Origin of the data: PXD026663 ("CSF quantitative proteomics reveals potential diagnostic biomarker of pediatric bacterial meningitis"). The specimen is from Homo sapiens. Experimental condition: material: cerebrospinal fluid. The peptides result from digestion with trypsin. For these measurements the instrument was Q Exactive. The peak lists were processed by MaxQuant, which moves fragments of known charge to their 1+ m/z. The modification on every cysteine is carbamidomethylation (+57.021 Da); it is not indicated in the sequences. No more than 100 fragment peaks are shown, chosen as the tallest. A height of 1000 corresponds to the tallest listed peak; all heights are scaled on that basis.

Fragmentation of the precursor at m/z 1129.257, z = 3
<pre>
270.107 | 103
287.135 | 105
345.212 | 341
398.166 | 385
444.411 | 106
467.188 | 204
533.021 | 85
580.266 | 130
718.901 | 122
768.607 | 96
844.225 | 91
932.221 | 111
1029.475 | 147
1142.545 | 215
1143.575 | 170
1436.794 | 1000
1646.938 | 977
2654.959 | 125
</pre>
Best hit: VASVDM[+15.9949]GPQQLPDGQSLPIPPVILAELGSDPTK (confidence 60%)
Annotated peaks: int. PDG 270.107, y3 345.212, int. PDGQ 398.166, y14++ 718.901, b11 1142.545, y14 1436.794, y16 1646.938